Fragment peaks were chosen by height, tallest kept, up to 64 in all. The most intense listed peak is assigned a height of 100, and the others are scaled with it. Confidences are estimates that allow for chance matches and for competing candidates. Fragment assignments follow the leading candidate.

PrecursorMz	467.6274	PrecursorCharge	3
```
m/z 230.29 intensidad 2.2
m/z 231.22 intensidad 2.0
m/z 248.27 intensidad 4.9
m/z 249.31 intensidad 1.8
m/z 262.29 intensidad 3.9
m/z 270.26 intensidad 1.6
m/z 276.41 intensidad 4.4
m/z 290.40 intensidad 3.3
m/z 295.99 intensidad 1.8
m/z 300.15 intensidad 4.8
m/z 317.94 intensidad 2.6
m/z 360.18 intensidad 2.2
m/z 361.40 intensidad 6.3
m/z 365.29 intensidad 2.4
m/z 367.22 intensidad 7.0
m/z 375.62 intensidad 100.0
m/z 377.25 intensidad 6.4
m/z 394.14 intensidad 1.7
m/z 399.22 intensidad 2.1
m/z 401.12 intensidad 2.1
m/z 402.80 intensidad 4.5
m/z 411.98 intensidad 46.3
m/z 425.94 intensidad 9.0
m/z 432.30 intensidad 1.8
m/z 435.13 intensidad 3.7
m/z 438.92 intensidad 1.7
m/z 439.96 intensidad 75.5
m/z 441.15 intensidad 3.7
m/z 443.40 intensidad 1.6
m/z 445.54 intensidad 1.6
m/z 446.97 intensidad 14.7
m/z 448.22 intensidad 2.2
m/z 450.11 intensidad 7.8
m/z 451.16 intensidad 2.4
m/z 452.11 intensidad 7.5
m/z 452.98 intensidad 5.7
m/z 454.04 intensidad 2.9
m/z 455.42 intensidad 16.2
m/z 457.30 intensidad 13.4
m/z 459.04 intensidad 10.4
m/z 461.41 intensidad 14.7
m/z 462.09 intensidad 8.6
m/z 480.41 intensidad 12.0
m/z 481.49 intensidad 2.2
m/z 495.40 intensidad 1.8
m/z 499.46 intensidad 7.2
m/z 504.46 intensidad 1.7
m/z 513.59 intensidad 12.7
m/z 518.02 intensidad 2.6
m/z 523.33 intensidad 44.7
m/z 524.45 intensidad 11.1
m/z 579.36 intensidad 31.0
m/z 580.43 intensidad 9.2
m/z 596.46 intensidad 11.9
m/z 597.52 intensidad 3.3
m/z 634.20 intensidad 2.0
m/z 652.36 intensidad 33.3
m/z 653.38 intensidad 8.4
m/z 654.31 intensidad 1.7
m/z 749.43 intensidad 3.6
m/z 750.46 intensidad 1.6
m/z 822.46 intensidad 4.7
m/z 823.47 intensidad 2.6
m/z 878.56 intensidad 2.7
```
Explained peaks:
523.33	y2
652.36	y3
822.46	y4
411.98	y4++
461.41	y5++
518.02	y6++
367.22	b1
480.41	b2
579.36	b3
749.43	b4
375.62	b4++
878.56	b5
439.96	b5++
513.59	b6++
481.49	b2 13C
524.45	y2 13C
580.43	b3 13C
653.38	y3 13C
750.46	b4 13C
823.47	y4 13C
Candidates, best first:
  (+229.16)-HIVK(+42.01)EFK(+229.16) (prob. 99%)
Modifications: a TMT 6/10/11-plex tag on the N-terminus, acetylation on K4 and a TMT 6/10/11-plex tag on K7
Mass error: +0.8 ppm
Explained intensity: 67%
Cleavages seen: 6 of 6
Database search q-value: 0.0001
Organism: Homo sapiens
Observed mass: 1399.860 Da
Order not shown by the fragments: none

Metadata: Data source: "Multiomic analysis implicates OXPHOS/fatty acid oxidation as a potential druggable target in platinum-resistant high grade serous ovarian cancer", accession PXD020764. The sample was prepared from Homo sapiens. Recorded for this sample: material: cells; health: high grade serous ovarian cancer; extract: acetyl-lysine peptide enrichment (acetylome); multiplexed conditions: cell line pairs (platinum-sensitive and resistant), carboplatin 8 h, 24 h or vehicle, plus bridge channel. Protein digestion was performed with trypsin. These are CID spectra acquired on Orbitrap Fusion. MS2 resolution: low (0.5 m/z tolerance).